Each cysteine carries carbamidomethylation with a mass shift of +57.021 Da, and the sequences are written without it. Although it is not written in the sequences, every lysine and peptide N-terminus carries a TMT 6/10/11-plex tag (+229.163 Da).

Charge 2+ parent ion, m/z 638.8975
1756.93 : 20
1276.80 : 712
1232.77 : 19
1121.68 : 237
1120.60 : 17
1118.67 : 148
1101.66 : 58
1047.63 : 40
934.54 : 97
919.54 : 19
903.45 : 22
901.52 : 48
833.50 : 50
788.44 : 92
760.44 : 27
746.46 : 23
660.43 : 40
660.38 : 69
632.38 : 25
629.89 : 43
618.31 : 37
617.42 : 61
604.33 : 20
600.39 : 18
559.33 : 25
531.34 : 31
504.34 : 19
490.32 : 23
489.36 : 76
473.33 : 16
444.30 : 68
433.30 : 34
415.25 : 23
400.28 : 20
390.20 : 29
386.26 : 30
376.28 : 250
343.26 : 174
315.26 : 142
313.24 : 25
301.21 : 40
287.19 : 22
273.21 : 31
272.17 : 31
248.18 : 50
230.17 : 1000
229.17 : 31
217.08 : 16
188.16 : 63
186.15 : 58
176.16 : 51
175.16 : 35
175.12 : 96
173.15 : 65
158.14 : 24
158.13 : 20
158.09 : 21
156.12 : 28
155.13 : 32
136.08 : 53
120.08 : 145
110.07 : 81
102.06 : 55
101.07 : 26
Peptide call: LTSEQLK
Match confidence: 99%
Next best: nothing close
Error: +0.0 ppm
Organism: Homo sapiens
Precursor neutral mass: 1275.780 Da
Interpreted peaks:
| m/z | ion |
|---|---|
| 101.07 | immonium Q |
| 102.06 | immonium E |
| 230.17 | tag ion |
| 315.26 | a1 |
| 343.26 | b1 |
| 376.28 | y1 |
| 444.30 | b2 |
| 489.36 | y2 |
| 531.34 | b3 |
| 600.39 | y3-17 |
| 617.42 | y3 |
| 629.89 | prec-18^2 |
| 632.38 | a4 |
| 660.38 | b4 |
| 746.46 | y4 |
| 760.44 | a5 |
| 788.44 | b5 |
| 833.50 | y5 |
| 901.52 | b6 |
| 934.54 | y6 |
| 1276.80 | prec |

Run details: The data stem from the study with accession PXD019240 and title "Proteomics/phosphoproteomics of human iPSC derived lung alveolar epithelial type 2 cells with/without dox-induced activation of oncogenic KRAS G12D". Sample organism: Homo sapiens. Sample details: strain: iPSC line with NKX2-1 GFP and SFTPC tdTomato reporters; material: iPSC-derived alveolar epithelial type 2 cells; genotype: doxycycline-inducible KRAS G12D in AAVS1; extract: whole proteome; tmt mix: doxycycline vs vehicle. Enzymatic digestion was performed using trypsin. The measurements were made on Q Exactive HF-X. Fragment peaks have been charge-reduced to 1+ wherever their charge could be determined.